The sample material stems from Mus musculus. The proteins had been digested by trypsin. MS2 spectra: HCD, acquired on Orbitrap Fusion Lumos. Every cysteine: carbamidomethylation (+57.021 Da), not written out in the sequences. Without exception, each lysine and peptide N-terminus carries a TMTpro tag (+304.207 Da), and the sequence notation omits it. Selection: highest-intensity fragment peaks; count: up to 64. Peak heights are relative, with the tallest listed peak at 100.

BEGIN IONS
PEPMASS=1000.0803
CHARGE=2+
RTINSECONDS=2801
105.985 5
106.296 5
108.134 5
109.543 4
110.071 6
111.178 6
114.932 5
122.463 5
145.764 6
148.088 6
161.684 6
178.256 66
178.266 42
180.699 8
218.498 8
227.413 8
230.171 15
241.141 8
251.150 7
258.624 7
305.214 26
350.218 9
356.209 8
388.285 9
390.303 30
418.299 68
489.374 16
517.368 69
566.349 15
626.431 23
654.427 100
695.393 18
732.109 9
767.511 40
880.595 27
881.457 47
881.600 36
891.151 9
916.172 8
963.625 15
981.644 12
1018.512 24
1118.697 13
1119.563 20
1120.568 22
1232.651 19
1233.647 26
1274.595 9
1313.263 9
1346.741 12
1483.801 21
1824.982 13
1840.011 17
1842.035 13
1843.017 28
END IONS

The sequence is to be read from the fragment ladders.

The precursor ion (m/z 1000.0803, charge 2+) has a neutral mass of 1998.146 Da.

For the y series, read from the C-terminus and start from water plus a proton (19.018):
y2 566.349: +547.331 = a mass that would fit D + K(+304.21)
y3 695.393: +129.044 = E
y 881.457: +186.064 = a mass that would fit W, or A + D, or E + G
y 1018.512: +137.055 = H
y 1119.563: +101.051 = T
y 1232.651: +113.088 = L/I
Remainder from the last y ion to MH+: 766.50 = a stretch of undetermined residues

b series | from N-terminus | start H+ (1.007):
b1 418.299: +417.292 = L/I with the terminal +304.21
b2 517.368: +99.069 = V
b3 654.427: +137.059 = H
b4 767.511: +113.084 = L/I
b5 880.595: +113.084 = L/I
b6 981.644: +101.049 = T
b7 1118.697: +137.053 = H

Combined: LVHLLTH[186.064]E[547.331]. These steps give only the mass of each gap. Leu and Ile weigh the same, so both are written L.

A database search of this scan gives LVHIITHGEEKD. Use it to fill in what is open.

Gap 186.064 -> GE (186.064)
Gap 547.331 -> K[TMTpro]D (547.329)
Whole peptide: calculated 1998.140 Da, measured 1998.146.

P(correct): 0.99
Fragment annotation: y2 (566.349) | y3 (695.393) | y5 (881.457) | y6 (1018.512) | y7 (1119.563) | y8 (1232.651) | b1 (418.299) | b2 (517.368) | b3 (654.427) | b4 (767.511) | b5 (880.595) | b6 (981.644) | b7 (1118.697) | b6-H2O (963.625) | a1 (390.303) | a2 (489.374) | a3 (626.431) | internal-HI (251.150) | internal-VHI (350.218) | Imm-H (110.071) | cleaved tag (305.214) | y7 M+1 (1120.568) | y8 M+1 (1233.647)